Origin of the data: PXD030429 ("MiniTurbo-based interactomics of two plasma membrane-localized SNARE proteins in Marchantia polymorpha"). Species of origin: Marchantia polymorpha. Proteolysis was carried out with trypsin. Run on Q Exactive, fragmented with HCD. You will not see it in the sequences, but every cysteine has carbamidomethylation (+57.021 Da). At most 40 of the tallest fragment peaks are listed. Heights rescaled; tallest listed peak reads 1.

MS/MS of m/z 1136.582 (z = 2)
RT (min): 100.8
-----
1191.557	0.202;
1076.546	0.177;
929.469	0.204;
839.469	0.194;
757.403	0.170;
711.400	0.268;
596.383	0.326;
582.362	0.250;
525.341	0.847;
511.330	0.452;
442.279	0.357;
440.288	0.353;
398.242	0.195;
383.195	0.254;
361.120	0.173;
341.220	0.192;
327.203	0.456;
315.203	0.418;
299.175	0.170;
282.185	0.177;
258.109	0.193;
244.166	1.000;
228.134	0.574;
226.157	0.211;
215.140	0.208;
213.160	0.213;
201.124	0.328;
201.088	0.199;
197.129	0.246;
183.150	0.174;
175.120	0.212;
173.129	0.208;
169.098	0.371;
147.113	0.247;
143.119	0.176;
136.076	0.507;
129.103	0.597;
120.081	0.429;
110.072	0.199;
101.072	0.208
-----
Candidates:
1. AGVVLAAEQLEDFAM(+15.99)DAPLAPK 0.99
Modifications: oxidation on M15; Bond coverage: 15 of 21; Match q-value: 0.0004; Neutral mass: 2271.149 Da; Order not shown by the fragments: A1-V3, L10-E11, A14-D16, P18-L19
Matched peaks: 244.166: y2 | 525.341: y5 | 129.103: y1-H2O | 228.134: b3 | 327.203: b4 | 511.330: b6 | 120.081: imm. F | 315.203: y3 | 169.098: int AP | 440.288: b5 | 596.383: y6 | 711.400: b8 | 582.362: b7 | 147.113: y1 | 213.160: int VL | 226.157: y2-H2O | 101.072: a2 | 929.469: y9 | 1191.557: y11 | 201.088: int AE | 839.469: b9 | 258.109: int EQ | 1076.546: y10